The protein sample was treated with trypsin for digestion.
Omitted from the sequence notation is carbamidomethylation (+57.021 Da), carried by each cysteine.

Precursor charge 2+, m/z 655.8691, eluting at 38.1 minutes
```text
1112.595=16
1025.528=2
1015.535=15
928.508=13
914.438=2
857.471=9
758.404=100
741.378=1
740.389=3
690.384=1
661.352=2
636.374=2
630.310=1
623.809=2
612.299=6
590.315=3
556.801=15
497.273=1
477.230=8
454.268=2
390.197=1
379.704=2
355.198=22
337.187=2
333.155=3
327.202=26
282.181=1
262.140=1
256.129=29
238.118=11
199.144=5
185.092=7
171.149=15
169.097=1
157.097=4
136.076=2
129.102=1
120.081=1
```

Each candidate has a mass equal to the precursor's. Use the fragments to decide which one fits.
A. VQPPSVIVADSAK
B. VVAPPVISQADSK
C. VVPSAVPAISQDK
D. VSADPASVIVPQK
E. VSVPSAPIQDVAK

C
Matched b and y ions per candidate: 1 for A, 3 for B, 14 for C, 0 for D and 1 for E.

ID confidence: secure
Peak labels: 758.404: y7; 256.129: internal-PSA; 355.198: internal-VPSA; 1112.595: y11; 1015.535: y10; 556.801: y11^2; 171.149: a2; 928.508: y9; 238.118: internal-PSA-18; 857.471: y8; 477.230: y4; 185.092: internal-PS; 612.299: internal-PAISQD; 199.144: b2; 157.097: internal-PS-28; 740.389: y7-18; 590.315: y5; 661.352: y6; 454.268: b5; 379.704: y7^2; 497.273: internal-PAISQ; 741.378: y7-17; 390.197: y3; 129.102: y1-18; 282.181: internal-PAI; 169.097: internal-PA; 262.140: y2